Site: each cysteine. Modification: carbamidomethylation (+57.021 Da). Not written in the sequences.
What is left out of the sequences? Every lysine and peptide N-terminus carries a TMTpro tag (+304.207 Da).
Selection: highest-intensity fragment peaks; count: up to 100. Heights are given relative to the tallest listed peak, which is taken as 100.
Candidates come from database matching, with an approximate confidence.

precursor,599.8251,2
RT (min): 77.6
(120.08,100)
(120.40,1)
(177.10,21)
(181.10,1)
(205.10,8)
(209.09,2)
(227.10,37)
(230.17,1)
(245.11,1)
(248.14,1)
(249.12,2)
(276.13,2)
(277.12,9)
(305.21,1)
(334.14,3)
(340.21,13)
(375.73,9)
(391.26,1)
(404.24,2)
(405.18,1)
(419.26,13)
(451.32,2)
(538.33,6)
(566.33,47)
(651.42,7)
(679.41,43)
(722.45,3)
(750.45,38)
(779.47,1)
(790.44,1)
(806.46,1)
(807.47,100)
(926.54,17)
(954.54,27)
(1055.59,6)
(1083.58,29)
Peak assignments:
120.08 → immonium F
177.10 → int(GF-CO)
205.10 → int(GF)
227.10 → y(2)-H2O
245.11 → y(2)
249.12 → int(FE-CO)
276.13 → int(AGF)
277.12 → int(FE)
305.21 → whole tag
334.14 → int(GFE)
391.26 → a(1)
405.18 → int(AGFE)
419.26 → b(1)
538.33 → a(2)
566.33 → b(2)
651.42 → a(3)
679.41 → b(3)
722.45 → a(4)
750.45 → b(4)
779.47 → a(5)
790.44 → b(5)-NH3
807.47 → b(5)
926.54 → a(6)
954.54 → b(6)
1055.59 → a(7)
1083.58 → b(7)
Ranking: {"NFLAGFEP": "secure, 99%"}
Modified residues: only the fixed ones | Formula: C51[13C]7H84N10[15N]2O15 | Theoretical neutral mass: 1197.6355 Da | From protein: ATP synthase F(1) complex subunit alpha, mitochondrial (Atp5f1a, Q03265) | Neutral mass: 1197.636 Da | Cleavage: one end was not made by the enzyme | Order taken from the database: none

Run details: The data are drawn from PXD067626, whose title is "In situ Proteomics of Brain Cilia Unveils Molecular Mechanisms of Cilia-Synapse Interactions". The sample was prepared from Mus musculus. The proteins underwent trypsin digestion. The data were collected using HCD fragmentation.